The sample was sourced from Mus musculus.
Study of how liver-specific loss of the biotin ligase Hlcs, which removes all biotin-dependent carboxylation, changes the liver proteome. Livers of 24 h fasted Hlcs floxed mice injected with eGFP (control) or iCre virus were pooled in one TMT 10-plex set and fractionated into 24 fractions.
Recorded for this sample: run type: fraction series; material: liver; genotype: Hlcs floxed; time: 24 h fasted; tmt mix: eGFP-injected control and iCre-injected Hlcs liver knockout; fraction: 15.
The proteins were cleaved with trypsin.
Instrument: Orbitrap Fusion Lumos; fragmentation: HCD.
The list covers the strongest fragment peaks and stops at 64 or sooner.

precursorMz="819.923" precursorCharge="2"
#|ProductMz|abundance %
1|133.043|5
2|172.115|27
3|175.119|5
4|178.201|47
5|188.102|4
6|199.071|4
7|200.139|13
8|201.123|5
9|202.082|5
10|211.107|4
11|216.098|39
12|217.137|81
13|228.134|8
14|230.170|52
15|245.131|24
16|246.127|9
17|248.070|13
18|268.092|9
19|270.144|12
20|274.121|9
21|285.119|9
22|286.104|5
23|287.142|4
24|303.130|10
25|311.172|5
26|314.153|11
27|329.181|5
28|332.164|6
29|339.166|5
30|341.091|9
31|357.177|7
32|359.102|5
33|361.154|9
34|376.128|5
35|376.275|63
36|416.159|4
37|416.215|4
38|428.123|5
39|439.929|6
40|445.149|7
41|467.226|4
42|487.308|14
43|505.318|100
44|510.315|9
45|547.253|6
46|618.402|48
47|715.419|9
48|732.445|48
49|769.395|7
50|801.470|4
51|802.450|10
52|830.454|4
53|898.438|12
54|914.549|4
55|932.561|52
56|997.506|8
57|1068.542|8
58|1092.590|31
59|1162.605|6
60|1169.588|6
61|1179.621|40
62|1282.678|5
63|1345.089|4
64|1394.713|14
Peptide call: MISQSC[Carbamidomethyl]LSNIEK[TMT6plex]
How sure: 99%
PTMs: carbamidomethylation on C6 and a TMT 6/10/11-plex tag on K12
Formula: C65[13C]4H120N17[15N]O23S2
Matched intensity: 78%
Bond coverage: 9 of 11
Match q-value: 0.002
Neutral mass: 1637.831 Da
Order not fixed by the main ion series: M1-I2, L7-S8
Fragment matches: 133.043 -> immonium C(cam) | 188.102 -> internal SQ-CO | 200.139 -> internal NI-CO | 201.123 -> internal IS | 202.082 -> internal SN | 216.098 -> internal SQ | 217.137 -> a2+ | 228.134 -> internal NI | 230.170 -> whole tag | 245.131 -> b2+ | 246.127 -> internal C[Carbamidomethyl]L-CO | 248.070 -> internal SC[Carbamidomethyl] | 274.121 -> internal C[Carbamidomethyl]L | 285.119 -> internal SQS-H2O | 303.130 -> internal SQS | 311.172 -> internal ISQ-H2O | 314.153 -> b3-H2O+ | 329.181 -> internal ISQ | 332.164 -> b3+ | 339.166 -> internal NIE-H2O | 357.177 -> internal NIE | 361.154 -> internal SC[Carbamidomethyl]L | 376.128 -> internal QSC[Carbamidomethyl] | 376.275 -> y1+ | 416.215 -> internal ISQS | 487.308 -> y2-H2O+ | 505.318 -> y2+ | 547.253 -> b5+ | 618.402 -> y3+ | 715.419 -> y4-NH3+ | 732.445 -> y4+ | 801.470 -> y5-H2O+ | 802.450 -> y5-NH3+ | 914.549 -> y6-H2O+ | 932.561 -> y6+ | 1092.590 -> y7+ | 1162.605 -> y8-NH3+ | 1179.621 -> y8+ | 1394.713 -> y10+